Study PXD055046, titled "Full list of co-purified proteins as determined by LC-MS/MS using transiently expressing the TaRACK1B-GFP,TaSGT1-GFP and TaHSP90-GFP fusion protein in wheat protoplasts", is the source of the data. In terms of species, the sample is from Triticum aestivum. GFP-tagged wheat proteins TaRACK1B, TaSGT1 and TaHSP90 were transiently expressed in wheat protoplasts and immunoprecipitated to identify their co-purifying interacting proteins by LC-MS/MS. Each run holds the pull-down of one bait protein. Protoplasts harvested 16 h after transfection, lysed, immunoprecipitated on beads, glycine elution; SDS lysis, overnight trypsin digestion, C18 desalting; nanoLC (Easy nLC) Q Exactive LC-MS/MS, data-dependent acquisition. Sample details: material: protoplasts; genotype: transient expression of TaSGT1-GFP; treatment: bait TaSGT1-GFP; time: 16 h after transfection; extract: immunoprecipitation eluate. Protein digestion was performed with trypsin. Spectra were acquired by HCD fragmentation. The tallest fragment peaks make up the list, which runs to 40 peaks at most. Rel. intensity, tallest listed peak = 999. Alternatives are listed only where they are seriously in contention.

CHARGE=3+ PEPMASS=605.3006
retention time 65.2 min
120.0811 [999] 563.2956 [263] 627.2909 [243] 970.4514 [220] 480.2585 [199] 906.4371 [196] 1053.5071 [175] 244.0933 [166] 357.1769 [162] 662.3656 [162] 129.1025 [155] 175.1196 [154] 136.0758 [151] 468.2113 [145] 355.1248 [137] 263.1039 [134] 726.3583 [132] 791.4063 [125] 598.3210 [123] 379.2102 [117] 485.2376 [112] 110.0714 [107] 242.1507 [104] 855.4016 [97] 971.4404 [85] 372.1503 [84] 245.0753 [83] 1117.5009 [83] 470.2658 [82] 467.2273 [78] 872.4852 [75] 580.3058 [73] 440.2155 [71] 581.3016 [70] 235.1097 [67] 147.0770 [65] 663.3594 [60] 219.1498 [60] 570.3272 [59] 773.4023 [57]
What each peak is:
175.12 → y1+ +R
379.21 → y3+ +GF
480.26 → y4+ +T
627.29 → y5+ +M[+15.9949]
726.36 → y6+ +V
855.40 → y7+ +E
1117.50 → y9+ +FD
244.09 → b2+ +QD
372.15 → b4+ +GA
485.24 → b5+ +L
598.32 → b6+ +L
563.30 → y5-CH4SO+
662.37 → y6-CH4SO+
791.41 → y7-CH4SO+
906.44 → y8-CH4SO+
1053.51 → y9-CH4SO+
355.12 → b4-NH3+
467.23 → b5-H2O+
468.21 → b5-NH3+
580.31 → b6-H2O+
581.30 → b6-NH3+
570.33 → a6+
235.11 → internal-FD-CO
242.15 → internal-GAL
245.08 → internal-DE
263.10 → internal-FD
357.18 → internal-DGAL
120.08 → imm. F
Best hit: QDGALLVFDEVM[+15.9949]TGFR
Reliability: 99%
Not ruled out: none found
Mods: oxidation on M12
Molecular formula: C80H124N20O26S
Cleavages seen: 11 of 15
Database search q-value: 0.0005
Measured neutral mass: 1812.880 Da